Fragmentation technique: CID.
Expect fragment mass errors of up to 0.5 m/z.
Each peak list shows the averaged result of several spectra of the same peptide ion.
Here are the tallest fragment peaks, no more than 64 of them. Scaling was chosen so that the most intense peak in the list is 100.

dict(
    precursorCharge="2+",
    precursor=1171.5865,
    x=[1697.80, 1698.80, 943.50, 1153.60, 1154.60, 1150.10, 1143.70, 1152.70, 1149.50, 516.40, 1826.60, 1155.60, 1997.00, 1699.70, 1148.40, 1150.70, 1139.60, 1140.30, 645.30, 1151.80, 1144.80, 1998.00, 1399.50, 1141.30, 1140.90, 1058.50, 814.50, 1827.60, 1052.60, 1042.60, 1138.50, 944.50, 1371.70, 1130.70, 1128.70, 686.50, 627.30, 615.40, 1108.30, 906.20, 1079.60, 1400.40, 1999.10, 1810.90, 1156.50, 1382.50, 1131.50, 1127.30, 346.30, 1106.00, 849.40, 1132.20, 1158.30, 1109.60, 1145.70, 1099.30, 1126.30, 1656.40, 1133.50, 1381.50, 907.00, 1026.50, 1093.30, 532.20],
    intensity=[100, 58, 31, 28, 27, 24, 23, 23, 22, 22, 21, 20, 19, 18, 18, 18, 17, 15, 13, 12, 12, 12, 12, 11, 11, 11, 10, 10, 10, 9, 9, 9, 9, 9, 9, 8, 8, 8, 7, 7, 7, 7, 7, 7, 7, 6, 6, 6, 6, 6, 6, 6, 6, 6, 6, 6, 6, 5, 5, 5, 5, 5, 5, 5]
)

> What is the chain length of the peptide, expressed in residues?
Length: 22 residues.

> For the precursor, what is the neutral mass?
It is 2341.158 Da, since (m/z − 1.00728) × 2 gives that value.

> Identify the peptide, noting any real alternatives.
IASMEIPNDDITVEQAVGIGNR (secure, 99%)

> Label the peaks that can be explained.
y3 at 346.30, y5 at 516.40, y6 at 615.40, y8 at 814.50, y9 at 943.50, y10 at 1042.60, y11 at 1143.70, y13 at 1371.70, y16 at 1697.80, y16++ at 849.40, y17 at 1810.90, y17++ at 906.20, y20++ at 1079.60, b5 at 532.20, b6 at 645.30, b13 at 1399.50, b19 at 1997.00, y21-H2O++ at 1106.00, b6-H2O at 627.30, b13-H2O at 1381.50, b13-NH3 at 1382.50, a10 at 1058.50, y7 or y13++ at 686.50, y9 M+1 at 944.50, y11 M+1 at 1144.80, b13 M+1 at 1400.40, y16 M+1 at 1698.80, b19 M+1 at 1998.00

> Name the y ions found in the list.
y3, y5, y6, y8, y9, y10, y11, y13, y16, y17 and y20.

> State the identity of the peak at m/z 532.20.
m/z 532.20 is assigned as b5, that is, the first 5 residues (IASME), charge 1+.